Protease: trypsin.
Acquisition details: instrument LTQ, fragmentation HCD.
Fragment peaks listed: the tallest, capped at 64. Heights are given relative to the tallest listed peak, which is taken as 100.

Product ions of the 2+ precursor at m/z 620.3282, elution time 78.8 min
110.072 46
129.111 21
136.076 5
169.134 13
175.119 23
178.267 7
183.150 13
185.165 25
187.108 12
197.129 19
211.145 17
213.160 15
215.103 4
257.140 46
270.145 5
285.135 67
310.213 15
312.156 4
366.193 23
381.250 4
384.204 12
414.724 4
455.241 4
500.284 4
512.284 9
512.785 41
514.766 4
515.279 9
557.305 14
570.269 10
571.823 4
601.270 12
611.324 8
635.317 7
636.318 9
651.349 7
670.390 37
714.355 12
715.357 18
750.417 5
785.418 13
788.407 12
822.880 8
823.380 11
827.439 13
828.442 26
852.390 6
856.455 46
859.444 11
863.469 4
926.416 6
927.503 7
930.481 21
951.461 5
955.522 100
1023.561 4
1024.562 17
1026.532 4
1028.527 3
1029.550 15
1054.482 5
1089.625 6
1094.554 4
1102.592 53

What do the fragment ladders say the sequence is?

The precursor's neutral mass is 1238.642 Da, given m/z 620.3282 and charge 2+.

With water plus a proton (19.018) as the starting point, the y ladder from the C-terminus reads:
y1 175.119: +156.101 = R
y ion 500.284: +325.165 = a gap, left open
y ion 557.305: +57.021 = G
y ion 670.390: +113.085 = L/I
y ion 785.418: +115.028 = D
y ion 856.455: +71.037 = A
y ion 955.522: +99.067 = V
y ion 1102.592: +147.070 = F
Beyond the last y ion, up to the whole peptide (MH+): 137.06 = H

The b ladder begins at 1.007 (a proton) and is read from the N-terminus:
b2 285.135: +284.128 = possibly F + H (order not shown)
b3 384.204: +99.069 = V
b4 455.241: +71.037 = A
b5 570.269: +115.028 = D

Result: HFVADLG<gap 325.165>R, incomplete where a mass is shown. Mass does not tell L from I, so L stands for either.

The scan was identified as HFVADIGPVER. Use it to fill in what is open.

PVE weighs 325.164, for the gap of 325.165.
Whole peptide: calculated 1238.641 Da, measured 1238.642.

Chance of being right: 0.99
What each peak is:
* 175.119 = y1
* 500.284 = y4
* 557.305 = y5
* 670.390 = y6
* 785.418 = y7
* 856.455 = y8
* 955.522 = y9
* 1102.592 = y10
* 285.135 = b2
* 384.204 = b3
* 455.241 = b4
* 570.269 = b5
* 366.193 = b3-H2O
* 257.140 = a2
* 611.324 = parent-H2O^2
* 169.134 = internal PV-CO
* 197.129 = internal PV
* 110.072 = imm. H
Likely co-fragmented peptide: DVPVILSSHDR (2+), giving b2 215.103, b3 312.156, y5 601.270, y6 714.355, y7 827.439, y9 1023.561